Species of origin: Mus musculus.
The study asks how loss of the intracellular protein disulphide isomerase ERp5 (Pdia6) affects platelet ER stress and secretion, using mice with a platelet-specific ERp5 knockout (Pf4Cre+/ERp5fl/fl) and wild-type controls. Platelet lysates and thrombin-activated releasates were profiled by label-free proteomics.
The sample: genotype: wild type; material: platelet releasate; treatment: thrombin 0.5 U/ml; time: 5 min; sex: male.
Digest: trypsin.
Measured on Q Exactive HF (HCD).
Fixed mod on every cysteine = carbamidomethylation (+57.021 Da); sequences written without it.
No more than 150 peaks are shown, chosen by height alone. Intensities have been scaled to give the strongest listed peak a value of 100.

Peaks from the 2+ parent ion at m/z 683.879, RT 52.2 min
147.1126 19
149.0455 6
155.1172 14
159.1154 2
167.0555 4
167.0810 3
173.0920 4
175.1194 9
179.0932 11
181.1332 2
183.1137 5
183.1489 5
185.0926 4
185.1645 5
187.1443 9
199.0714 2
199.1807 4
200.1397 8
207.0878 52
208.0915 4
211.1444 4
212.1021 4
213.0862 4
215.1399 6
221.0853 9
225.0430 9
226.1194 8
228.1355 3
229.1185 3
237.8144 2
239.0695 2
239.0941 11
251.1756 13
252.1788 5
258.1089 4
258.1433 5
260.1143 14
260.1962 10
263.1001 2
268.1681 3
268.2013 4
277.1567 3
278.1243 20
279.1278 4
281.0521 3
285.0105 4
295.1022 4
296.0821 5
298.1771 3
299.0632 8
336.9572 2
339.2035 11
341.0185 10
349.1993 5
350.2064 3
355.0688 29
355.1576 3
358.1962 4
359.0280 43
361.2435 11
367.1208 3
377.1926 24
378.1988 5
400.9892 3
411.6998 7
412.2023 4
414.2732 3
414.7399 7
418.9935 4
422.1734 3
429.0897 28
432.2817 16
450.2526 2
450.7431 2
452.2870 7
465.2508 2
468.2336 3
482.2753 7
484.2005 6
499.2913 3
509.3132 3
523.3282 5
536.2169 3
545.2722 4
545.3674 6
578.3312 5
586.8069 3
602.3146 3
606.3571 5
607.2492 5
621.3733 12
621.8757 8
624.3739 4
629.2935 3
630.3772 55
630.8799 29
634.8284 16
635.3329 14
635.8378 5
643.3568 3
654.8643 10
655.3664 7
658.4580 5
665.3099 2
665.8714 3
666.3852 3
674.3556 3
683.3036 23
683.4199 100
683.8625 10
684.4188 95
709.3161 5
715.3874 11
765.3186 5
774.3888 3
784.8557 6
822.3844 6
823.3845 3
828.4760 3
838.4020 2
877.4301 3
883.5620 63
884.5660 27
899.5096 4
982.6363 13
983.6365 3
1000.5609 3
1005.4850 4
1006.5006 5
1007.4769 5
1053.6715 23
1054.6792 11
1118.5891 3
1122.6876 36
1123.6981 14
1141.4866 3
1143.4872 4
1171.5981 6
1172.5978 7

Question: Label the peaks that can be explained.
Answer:
147.11  y1
260.20  y2
361.24  y3
432.28  y4
545.37  y5
658.46  y6
883.56  y8
982.64  y9
1053.67  y10
484.20  b4
709.32  b6
355.16  b6++
822.38  b7
411.70  b7++
468.23  b8++
1006.50  b9
414.27  y4-H2O
296.08  b2-H2O
367.12  b3-H2O
545.27  b10-H2O++
602.31  b11-NH3++
268.17  int. AVP
339.20  int. PQL
452.29  int. PQLI
624.37  int. PQLIAT
412.20  b7++ 13C
823.38  b7 13C
884.57  y8 13C
983.64  y9 13C
1054.68  y10 13C

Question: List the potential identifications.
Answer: H(ox)CAVPQLIATLK
How sure: highly likely, 90%
Competing matches: none

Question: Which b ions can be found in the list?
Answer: b4, b6, b7, b8 and b9.

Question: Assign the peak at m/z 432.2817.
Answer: The m/z 432.2817 peak is y4, meaning the last 4 residues (ATLK), charge 1+.

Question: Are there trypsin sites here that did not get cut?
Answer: Missed sites: 0.

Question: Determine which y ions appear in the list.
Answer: y1, y2, y3, y4, y5, y6, y8, y9 and y10.